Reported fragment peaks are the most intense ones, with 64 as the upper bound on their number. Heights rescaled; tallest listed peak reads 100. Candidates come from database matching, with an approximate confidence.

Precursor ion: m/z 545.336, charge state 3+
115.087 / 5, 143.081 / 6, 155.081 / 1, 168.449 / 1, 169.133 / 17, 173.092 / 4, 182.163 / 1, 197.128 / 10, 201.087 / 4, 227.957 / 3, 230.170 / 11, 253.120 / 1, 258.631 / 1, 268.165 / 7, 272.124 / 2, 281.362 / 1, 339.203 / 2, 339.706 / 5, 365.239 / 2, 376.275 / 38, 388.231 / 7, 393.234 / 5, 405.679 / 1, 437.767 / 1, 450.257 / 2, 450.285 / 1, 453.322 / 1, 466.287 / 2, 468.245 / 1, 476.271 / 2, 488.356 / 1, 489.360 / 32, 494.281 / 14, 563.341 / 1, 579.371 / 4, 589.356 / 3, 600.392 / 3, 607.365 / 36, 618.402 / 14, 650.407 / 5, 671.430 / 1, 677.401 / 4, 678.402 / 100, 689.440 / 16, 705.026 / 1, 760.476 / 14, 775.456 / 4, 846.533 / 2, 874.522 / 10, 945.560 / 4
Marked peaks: 115.09 internal AA-CO; 143.08 internal AA; 169.13 internal PV-CO; 173.09 internal AE-CO; 197.13 internal PV; 201.09 internal AE; 230.17 cleaved tag; 268.17 internal APV; 272.12 internal AAE; 339.20 internal APVA; 365.24 a1; 376.28 y1; 393.23 b1; 466.29 a2; 468.25 internal PVAAE; 476.27 b2-H2O; 489.36 y2; 494.28 b2; 579.37 a3; 589.36 b3-H2O; 600.39 y3-H2O; 607.37 b3; 618.40 y3; 650.41 a4; 671.43 y4-H2O; 678.40 b4; 689.44 y4; 760.48 y5; 775.46 b5; 846.53 a6; 874.52 b6; 945.56 b7
Top hit: [TMT6plex]-YTLAPVAAELK[TMT6plex] - 99%
Theoretical neutral mass: 1632.9856 Da
Share of listed intensity explained: 92%
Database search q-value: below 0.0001
From protein: Phosphoglycerate kinase (Pgk, Q01604)
Residues: 74-84
Species: Drosophila melanogaster
Order not shown by the fragments: none

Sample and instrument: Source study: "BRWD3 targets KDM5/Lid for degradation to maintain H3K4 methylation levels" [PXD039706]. Sample from Drosophila melanogaster. Sample conditions: material: embryos; time: 18-24 h after egg laying; extract: anti-HA immunoprecipitation; mixed conditions: BRWD3-HA IP and Oregon-R control IP, 3 replicates each. The protease used was trypsin. Peptides were fragmented with HCD and the spectra were recorded on Orbitrap Fusion.